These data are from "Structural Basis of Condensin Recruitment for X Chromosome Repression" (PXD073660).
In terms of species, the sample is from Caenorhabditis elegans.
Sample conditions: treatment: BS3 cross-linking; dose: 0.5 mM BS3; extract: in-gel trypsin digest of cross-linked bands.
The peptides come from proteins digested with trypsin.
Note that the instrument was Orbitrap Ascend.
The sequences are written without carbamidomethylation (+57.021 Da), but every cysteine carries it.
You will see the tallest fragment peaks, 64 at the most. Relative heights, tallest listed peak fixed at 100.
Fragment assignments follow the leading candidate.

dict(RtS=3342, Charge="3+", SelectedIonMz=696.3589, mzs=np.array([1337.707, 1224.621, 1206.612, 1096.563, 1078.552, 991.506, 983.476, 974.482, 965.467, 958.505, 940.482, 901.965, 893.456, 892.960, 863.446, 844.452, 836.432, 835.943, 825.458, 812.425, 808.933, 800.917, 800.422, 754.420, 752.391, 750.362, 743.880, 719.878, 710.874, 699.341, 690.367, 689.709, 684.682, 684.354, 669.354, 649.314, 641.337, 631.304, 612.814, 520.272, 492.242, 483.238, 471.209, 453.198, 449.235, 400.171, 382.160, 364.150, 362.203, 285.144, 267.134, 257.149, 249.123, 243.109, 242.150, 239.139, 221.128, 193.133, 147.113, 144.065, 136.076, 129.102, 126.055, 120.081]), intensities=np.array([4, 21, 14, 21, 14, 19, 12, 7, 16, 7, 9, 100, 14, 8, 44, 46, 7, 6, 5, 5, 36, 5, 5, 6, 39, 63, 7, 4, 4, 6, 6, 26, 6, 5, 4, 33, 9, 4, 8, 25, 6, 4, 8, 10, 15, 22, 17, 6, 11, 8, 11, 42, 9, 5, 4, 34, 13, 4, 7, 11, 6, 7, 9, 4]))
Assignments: none
Proposed sequence: no peptide assigned